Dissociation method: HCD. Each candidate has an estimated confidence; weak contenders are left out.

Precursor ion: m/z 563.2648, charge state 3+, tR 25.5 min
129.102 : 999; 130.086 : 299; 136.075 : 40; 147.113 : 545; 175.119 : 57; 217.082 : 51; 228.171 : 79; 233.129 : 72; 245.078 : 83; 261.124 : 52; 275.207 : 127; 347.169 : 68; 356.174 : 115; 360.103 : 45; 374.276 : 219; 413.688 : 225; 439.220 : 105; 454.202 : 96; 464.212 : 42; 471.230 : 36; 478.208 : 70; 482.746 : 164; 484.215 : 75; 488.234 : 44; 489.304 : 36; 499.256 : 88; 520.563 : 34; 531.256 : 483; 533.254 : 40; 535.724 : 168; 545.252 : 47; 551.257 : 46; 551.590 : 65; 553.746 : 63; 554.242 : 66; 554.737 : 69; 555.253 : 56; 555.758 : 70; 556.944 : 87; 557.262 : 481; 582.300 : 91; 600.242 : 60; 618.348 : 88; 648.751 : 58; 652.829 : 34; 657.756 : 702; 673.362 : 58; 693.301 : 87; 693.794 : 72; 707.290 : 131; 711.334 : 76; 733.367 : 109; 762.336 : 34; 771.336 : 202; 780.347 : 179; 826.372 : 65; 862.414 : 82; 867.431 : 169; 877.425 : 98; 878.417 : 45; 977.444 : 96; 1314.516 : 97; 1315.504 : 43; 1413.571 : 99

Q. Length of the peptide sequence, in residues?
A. The peptide is 14 residues long.

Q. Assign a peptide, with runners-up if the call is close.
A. (-17.03)-QRGEKEDEDEDVKK, probability 0.99

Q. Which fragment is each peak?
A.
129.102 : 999 y1-H2O; 130.086 : 299 y1-NH3; 136.075 : 40 unknown; 147.113 : 545 y1; 175.119 : 57 unknown; 217.082 : 51 internal ED-CO; 228.171 : 79 internal VK; 233.129 : 72 unknown; 245.078 : 83 internal ED; 261.124 : 52 unknown; 275.207 : 127 y2; 347.169 : 68 b6-H2O^2+; 356.174 : 115 b6^2+; 360.103 : 45 internal DED; 374.276 : 219 y3; 413.688 : 225 b7^2+; 439.220 : 105 unknown; 454.202 : 96 b4; 464.212 : 42 unknown; 471.230 : 36 unknown; 478.208 : 70 b8^2+; 482.746 : 164 unknown; 484.215 : 75 unknown; 488.234 : 44 unknown; 489.304 : 36 y4; 499.256 : 88 unknown; 520.563 : 34 unknown; 531.256 : 483 unknown; 533.254 : 40 unknown; 535.724 : 168 b9^2+; 545.252 : 47 unknown; 551.257 : 46 unknown; 551.590 : 65 unknown; 553.746 : 63 y9^2+; 554.242 : 66 y9^2+ isotope; 554.737 : 69 unknown; 555.253 : 56 unknown; 555.758 : 70 unknown; 556.944 : 87 unknown; 557.262 : 481 precursor-H2O^3+; 582.300 : 91 b5; 600.242 : 60 b10^2+; 618.348 : 88 y5; 648.751 : 58 b11-H2O^2+; 652.829 : 34 unknown; 657.756 : 702 b11^2+; 673.362 : 58 unknown; 693.301 : 87 unknown; 693.794 : 72 unknown; 707.290 : 131 b12^2+; 711.334 : 76 b6; 733.367 : 109 y6; 762.336 : 34 b13-H2O^2+; 771.336 : 202 b13^2+; 780.347 : 179 unknown; 826.372 : 65 b7; 862.414 : 82 y7; 867.431 : 169 unknown; 877.425 : 98 unknown; 878.417 : 45 unknown; 977.444 : 96 y8; 1314.516 : 97 b11; 1315.504 : 43 unknown; 1413.571 : 99 b12

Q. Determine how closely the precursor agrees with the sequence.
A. Taking 563.2638 as the calculated m/z, the error equals +1.7 ppm.

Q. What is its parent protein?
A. A-kinase anchor protein 8 (AKAP8, O43823), residues 356 to 369.

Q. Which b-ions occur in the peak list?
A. b4, b5, b6, b7, b8, b9, b10, b11, b12 and b13.